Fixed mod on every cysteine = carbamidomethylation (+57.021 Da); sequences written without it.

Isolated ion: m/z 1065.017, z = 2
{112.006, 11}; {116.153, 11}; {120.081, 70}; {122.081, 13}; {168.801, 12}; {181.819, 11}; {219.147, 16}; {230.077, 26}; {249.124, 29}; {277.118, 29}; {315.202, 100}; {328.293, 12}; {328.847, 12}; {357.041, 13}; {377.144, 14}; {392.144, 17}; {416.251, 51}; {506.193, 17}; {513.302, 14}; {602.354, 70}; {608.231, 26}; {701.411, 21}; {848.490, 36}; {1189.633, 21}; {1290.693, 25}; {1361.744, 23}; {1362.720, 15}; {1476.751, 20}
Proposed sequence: FEDNFDATNNLFVSVTPAK (very high)
Theoretical neutral mass: 2128.0113 Da
Bond coverage: 11 of 18
Source protein: 23 kDa subunit of oxygen evolving system of photosystem II (LOC112288622, A0A2K1JUF3)
Position in protein: 133-151
Measured neutral mass: 2128.019 Da
Residues the ladder does not order: F1-E2, T8-L11, S14-V15, P17-K19
Peak identities:
{112.006, 11} unknown; {116.153, 11} unknown; {120.081, 70} Imm-F; {122.081, 13} unknown; {168.801, 12} unknown; {181.819, 11} unknown; {219.147, 16} unknown; {230.077, 26} internal DN; {249.124, 29} a2; {277.118, 29} b2; {315.202, 100} y3; {328.293, 12} unknown; {328.847, 12} unknown; {357.041, 13} unknown; {377.144, 14} internal DNF; {392.144, 17} b3; {416.251, 51} y4; {506.193, 17} b4; {513.302, 14} unknown; {602.354, 70} y6; {608.231, 26} unknown; {701.411, 21} y7; {848.490, 36} y8; {1189.633, 21} unknown; {1290.693, 25} y12; {1361.744, 23} y13; {1362.720, 15} unknown; {1476.751, 20} y14

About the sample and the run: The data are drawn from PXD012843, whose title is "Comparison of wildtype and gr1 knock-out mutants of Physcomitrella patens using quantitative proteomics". organism=Physcomitrium patens. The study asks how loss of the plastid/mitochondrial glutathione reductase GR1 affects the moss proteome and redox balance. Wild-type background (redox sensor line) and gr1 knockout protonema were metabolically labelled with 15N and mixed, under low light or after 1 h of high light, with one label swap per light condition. Sample conditions: material: protonema; treatment: high light; time: 1 h; mixed genotypes: wild type background (plastid roGFP2 sensor line) and gr1 knockout. The proteins had been digested by trypsin. Instrument and fragmentation method: Q Exactive, HCD.